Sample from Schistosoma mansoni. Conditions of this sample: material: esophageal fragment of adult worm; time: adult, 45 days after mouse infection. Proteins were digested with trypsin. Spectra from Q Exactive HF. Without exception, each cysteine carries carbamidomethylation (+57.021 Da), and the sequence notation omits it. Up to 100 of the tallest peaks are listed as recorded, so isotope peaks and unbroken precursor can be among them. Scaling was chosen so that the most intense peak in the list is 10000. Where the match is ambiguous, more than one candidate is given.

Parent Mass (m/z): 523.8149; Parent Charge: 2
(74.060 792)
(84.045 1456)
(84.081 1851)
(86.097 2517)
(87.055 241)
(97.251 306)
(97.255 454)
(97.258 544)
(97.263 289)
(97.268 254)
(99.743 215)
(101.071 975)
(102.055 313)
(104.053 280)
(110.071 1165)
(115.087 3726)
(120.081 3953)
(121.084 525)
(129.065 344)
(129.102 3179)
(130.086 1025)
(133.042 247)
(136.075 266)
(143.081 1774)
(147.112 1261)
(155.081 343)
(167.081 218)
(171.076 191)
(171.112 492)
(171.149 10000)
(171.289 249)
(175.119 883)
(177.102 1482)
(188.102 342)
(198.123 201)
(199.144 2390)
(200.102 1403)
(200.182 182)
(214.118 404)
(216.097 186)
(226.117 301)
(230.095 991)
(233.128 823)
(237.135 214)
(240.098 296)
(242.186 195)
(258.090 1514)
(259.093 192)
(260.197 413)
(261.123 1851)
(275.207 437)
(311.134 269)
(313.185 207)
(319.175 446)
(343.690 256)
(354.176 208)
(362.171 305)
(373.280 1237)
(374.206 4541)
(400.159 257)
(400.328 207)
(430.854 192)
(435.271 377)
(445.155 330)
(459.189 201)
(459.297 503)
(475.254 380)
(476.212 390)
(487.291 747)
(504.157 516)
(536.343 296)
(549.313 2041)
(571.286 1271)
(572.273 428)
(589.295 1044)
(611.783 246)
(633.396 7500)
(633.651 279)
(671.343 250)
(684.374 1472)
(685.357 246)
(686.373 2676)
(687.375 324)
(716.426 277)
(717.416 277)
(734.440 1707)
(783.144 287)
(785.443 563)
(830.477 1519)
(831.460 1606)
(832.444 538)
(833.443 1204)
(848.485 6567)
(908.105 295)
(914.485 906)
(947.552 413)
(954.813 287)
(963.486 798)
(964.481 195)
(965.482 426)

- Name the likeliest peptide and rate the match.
  VVNTPYLIK, firm, 99%

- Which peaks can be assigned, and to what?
  74.060 (Imm-T), 84.081 (Imm-K-NH3), 86.097 (Imm-L/I), 87.055 (Imm-N), 129.102 (y1-H2O), 130.086 (y1-NH3), 136.075 (Imm-Y), 147.112 (y1), 171.149 (a2), 199.144 (b2), 242.186 (y2-H2O), 260.197 (y2), 313.185 (b3), 362.171 (internal TPY), 373.280 (y3), 374.206 (internal PYL), 475.254 (internal TPYL), 476.212 (internal NTPY), 487.291 (internal PYLI), 536.343 (y4), 633.396 (y5), 716.426 (y6-H2O), 717.416 (y6-NH3), 734.440 (y6), 830.477 (y7-H2O), 831.460 (y7-NH3), 848.485 (y7), 947.552 (y8)

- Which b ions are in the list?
  b2 and b3.

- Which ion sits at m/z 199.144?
  The peak at m/z 199.144 is assigned to b2, which represents the first 2 residues (VV), charge 1+.

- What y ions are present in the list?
  y1, y2, y3, y4, y5, y6, y7 and y8.

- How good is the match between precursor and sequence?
  Against the calculated m/z of 523.8159, the error is -1.8 ppm.